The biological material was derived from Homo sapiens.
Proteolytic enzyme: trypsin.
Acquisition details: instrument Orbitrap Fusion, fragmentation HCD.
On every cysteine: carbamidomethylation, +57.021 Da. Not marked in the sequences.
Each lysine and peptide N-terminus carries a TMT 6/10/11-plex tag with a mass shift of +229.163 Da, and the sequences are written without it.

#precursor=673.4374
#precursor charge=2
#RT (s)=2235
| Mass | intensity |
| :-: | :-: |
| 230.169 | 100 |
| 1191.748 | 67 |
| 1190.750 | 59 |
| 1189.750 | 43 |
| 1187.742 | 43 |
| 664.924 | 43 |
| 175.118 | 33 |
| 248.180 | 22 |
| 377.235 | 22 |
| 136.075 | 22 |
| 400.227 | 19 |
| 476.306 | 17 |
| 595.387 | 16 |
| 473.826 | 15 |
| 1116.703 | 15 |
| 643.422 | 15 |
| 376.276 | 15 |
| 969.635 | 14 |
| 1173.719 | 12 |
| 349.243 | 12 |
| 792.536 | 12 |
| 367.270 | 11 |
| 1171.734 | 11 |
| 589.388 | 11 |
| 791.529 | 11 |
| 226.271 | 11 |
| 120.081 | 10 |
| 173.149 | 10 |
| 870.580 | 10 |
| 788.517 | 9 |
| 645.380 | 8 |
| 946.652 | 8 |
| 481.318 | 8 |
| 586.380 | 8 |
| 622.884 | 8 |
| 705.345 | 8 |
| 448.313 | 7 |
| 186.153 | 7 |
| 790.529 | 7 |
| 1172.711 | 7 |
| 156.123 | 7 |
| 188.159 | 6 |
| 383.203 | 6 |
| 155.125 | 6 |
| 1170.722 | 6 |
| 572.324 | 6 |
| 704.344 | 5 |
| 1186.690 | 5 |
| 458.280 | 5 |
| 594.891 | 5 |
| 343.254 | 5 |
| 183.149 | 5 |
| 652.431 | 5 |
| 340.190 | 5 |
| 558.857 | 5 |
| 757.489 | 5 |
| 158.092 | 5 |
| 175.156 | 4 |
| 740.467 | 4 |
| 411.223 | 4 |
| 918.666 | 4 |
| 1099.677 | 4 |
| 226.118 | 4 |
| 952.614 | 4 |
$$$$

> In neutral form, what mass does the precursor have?
Computed: 1344.860 Da. Method: (m/z − 1.00728) × 2.

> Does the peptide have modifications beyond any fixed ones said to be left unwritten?
No, there is none to report.

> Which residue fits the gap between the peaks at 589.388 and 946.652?
The two peaks differ by 357.264; this matches lysine (K) with a TMT 6/10/11-plex tag, residue mass 357.258.

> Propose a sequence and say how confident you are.
* FVLKPQR	0.98

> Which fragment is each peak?
230.17 is whole tag; 664.92 is prec-NH3^2+; 175.12 is y1; 377.24 is b1; 400.23 is y3; 476.31 is b2; 473.83 is b4^2+; 969.64 is y6; 349.24 is a1; 589.39 is b3; 120.08 is F immonium; 870.58 is y5; 946.65 is b4; 586.38 is b6^2+; 448.31 is a2; 383.20 is y3-NH3; 757.49 is y4; 158.09 is y1-NH3; 740.47 is y4-NH3; 952.61 is y6-NH3

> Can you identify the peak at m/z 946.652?
m/z 946.652 = b4; the first 4 residues (FVLK), charge 1+.

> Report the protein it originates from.
Glutathione synthetase (GSS, P48637), residues 361 to 367.

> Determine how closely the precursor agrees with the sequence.
Theoretical m/z 673.4396; mass error -3.3 ppm.